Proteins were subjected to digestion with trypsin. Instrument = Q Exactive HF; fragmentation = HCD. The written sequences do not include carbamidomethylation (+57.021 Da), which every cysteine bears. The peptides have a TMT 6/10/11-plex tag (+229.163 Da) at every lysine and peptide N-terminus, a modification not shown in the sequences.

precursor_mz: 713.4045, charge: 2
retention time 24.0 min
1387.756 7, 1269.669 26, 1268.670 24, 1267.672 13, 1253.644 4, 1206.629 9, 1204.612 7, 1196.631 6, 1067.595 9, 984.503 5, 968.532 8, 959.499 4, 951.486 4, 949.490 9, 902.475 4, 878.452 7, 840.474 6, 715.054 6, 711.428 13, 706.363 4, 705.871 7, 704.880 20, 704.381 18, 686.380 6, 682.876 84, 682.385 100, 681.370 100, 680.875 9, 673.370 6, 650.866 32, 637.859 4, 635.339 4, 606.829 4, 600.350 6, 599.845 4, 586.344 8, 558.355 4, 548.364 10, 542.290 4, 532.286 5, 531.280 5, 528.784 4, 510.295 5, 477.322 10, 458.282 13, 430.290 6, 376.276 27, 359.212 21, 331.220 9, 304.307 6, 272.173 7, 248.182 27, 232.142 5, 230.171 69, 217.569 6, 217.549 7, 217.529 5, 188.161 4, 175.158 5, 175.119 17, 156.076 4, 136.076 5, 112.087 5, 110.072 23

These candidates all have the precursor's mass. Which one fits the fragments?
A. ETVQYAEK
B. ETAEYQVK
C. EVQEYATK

Answer: C (EVQEYATK).

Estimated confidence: 99%
Interpreted peaks:
- Imm-Y, 136.076
- cleaved tag, 230.171
- a1, 331.220
- b1, 359.212
- y1, 376.276
- a2, 430.290
- b2, 458.282
- y2, 477.322
- y3, 548.364
- a3, 558.355
- b3, 586.344
- y4, 711.428
- y5, 840.474
- b5, 878.452
- b6, 949.490
- y6, 968.532
- y7, 1067.595